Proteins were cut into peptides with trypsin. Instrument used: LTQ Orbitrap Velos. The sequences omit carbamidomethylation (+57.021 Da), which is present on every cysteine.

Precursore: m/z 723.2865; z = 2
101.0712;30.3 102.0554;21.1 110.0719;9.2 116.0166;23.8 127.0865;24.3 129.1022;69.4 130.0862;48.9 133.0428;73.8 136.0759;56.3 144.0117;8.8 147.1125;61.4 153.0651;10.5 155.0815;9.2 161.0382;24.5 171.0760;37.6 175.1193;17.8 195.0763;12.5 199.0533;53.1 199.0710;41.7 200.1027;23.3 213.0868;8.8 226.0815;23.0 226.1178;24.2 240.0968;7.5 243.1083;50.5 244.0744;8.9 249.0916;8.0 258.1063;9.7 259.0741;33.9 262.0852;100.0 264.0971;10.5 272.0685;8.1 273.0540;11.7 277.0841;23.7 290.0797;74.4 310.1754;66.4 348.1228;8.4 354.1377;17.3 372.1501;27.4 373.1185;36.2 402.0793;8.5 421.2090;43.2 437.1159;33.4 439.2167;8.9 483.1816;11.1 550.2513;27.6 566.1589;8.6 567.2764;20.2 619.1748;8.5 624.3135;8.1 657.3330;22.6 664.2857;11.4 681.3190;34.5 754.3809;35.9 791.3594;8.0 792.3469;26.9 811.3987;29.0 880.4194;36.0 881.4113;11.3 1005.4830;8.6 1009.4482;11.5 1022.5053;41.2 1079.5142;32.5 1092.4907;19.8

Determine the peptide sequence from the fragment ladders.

Precursor m/z 723.2865 at 2+ works out to 1444.558 Da neutral mass.

The y series goes from the C-terminus, and its starting value is water plus a proton (19.018):
y1 147.1125: +128.0947 = K
y2 310.1754: +163.0629 = Y
y3 439.2167: +129.0413 = E
y4 567.2764: +128.0597 = Q
y5 681.3190: +114.0426 = N
y7 880.4194: +199.1004 = possibly A + Q
y8 1009.4482: +129.0288 = E
Remainder from the last y ion to MH+: 436.12 = a gap, left open

In the b series, reading runs from the N-terminus and begins at a proton (1.007):
b2 290.0797: +289.0724 = possibly C(+57.02) + E
b3 437.1159: +147.0362 = M(+15.99)
b4 566.1589: +129.0430 = E

These singly charged ions give only part of the sequence: <gap 289.0724>M(ox)E<gap 199.1004>NQEYK.

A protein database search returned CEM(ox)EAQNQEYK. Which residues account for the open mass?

The gap of 289.0724 is C(cam)E, calculated 289.073.
The gap of 199.1004 is AQ, calculated 199.096.
Its calculated mass is 1444.560 Da, and the precursor gives 1444.558.

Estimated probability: 99%
Peaks accounted for: 262.09 (a2) | 290.08 (b2) | 133.04 (a1) | 129.10 (y1-H2O) | 310.18 (y2) | 147.11 (y1) | 136.08 (imm Y) | 243.11 (int QN) | 130.09 (y1-NH3) | 421.21 (y3-H2O) | 373.12 (b3-CH4SO) | 880.42 (y7) | 681.32 (y5) | 259.07 (int EM(ox)-H2O) | 437.12 (b3) | 101.07 (imm Q) | 550.25 (y4-NH3) | 372.15 (int NQE) | 792.35 (y6-NH3) | 277.08 (int EM(ox)) | 200.10 (int AQ) | 102.06 (imm E) | 567.28 (y4) | 1092.49 (y9-CH4SO) | 354.14 (int NQE-H2O) | 1009.45 (y8) | 664.29 (y5-NH3) | 258.11 (int QE) | 439.22 (y3) | 566.16 (b4) | 348.12 (int M(ox)EA) | 272.07 (b2-H2O) | 249.09 (int EM(ox)-CO) | 791.36 (y6-H2O) | 240.10 (int QE-H2O)